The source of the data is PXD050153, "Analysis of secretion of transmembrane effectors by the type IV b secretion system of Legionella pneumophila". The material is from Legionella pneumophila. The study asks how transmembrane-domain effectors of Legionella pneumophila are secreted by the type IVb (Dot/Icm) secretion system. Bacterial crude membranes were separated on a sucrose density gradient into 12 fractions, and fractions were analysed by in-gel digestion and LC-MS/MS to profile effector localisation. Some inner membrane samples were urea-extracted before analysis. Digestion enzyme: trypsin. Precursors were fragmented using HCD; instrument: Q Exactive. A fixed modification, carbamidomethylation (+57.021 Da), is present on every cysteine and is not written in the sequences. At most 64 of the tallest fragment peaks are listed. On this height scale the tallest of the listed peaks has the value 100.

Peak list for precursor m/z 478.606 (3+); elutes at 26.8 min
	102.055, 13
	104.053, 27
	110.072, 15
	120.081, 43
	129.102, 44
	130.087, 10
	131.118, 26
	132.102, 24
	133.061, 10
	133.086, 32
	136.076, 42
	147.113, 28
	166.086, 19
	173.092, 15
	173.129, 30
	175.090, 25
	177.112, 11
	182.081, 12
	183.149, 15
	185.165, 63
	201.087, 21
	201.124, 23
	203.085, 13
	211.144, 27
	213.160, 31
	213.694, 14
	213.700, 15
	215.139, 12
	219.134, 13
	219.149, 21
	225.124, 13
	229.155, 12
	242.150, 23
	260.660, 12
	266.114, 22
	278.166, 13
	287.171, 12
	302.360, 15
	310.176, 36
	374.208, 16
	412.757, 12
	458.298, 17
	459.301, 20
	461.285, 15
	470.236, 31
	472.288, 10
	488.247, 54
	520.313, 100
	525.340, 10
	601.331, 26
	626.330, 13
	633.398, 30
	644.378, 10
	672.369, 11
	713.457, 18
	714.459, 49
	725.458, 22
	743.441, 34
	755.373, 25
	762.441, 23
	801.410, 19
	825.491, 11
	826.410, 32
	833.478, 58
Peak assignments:
E immonium: 102.055
y1-H2O+: 129.102
y1-NH3+: 130.087
Y immonium: 136.076
y1+: 147.113
y4++: 260.660
y2+: 310.176
int. PLY: 374.208
b5-H2O+: 470.236
b5+: 488.247
y4+: 520.313
b6+: 601.331
y5+: 633.398
a7+: 644.378
b7+: 672.369
y6+: 762.441
b8+: 801.410
y7+: 833.478
Possible peptides:
  KSGQSIAELPLYK, toss-up
  KSGQSIAEIPLYK, toss-up
The I/L forms fit the peaks equally well.
Observed mass: 1432.796 Da